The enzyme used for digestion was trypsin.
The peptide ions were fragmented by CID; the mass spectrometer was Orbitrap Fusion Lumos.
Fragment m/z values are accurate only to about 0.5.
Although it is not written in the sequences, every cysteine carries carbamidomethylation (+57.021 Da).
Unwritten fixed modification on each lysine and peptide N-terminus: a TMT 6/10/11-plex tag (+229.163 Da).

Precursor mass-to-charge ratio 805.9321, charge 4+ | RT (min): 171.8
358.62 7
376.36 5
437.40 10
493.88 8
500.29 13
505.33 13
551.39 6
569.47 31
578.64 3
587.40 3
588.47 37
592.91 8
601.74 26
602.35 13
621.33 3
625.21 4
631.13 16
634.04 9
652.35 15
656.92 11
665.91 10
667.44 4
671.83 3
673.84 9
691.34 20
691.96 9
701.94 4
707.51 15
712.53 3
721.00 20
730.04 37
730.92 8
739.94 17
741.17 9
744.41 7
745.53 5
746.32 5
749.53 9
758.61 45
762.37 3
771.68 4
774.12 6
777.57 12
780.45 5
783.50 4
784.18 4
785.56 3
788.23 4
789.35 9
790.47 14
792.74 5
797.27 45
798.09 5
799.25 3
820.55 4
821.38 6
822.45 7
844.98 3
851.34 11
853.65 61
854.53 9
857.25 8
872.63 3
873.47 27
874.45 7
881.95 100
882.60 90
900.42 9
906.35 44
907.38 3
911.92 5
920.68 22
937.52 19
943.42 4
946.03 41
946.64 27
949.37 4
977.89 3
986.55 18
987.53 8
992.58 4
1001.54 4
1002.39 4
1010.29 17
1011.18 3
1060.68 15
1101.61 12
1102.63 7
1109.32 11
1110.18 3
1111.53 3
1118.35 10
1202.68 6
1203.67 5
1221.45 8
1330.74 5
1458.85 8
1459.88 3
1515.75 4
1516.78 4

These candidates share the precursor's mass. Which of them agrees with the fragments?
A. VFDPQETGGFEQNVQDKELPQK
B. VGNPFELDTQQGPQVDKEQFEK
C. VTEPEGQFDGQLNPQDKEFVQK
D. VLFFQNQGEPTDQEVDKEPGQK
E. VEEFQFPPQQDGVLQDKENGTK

Answer: B
Matches among the b and y ions: 5 for A, 32 for B, 7 for C, 3 for D and 11 for E.

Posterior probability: 0.99
What each peak is:
m/z 881.95: y11++
m/z 853.65: y10++
m/z 758.61: b12++
m/z 946.03: y12++ or y20+++
m/z 730.04: b11++
m/z 588.47: y11+++
m/z 873.47: b6
m/z 920.68: b15++
m/z 721.00: b11-H2O++
m/z 691.34: y7++
m/z 986.55: b7
m/z 1010.29: y13++
m/z 631.13: y12+++
m/z 1060.68: y14++
m/z 652.35: y3
m/z 707.51: y14+++
m/z 505.33: y2
m/z 500.29: b3
m/z 1101.61: b8
m/z 1109.32: y15-H2O++
m/z 437.40: b6++
m/z 1118.35: y15++
m/z 634.04: y6++
m/z 673.84: y13+++
m/z 749.53: b12-H2O++
m/z 493.88: b7++
m/z 1221.45: b18++
m/z 1458.85: b11
m/z 987.53: b7 isotope
m/z 874.45: b6 isotope
m/z 1102.63: b8 isotope
m/z 744.41: b5
m/z 1202.68: b9
m/z 780.45: y4
m/z 1203.67: b9 isotope
m/z 376.36: y1
m/z 1330.74: b10
m/z 1516.78: b12 isotope
m/z 1515.75: b12
m/z 762.37: y4-H2O
m/z 1459.88: b11 isotope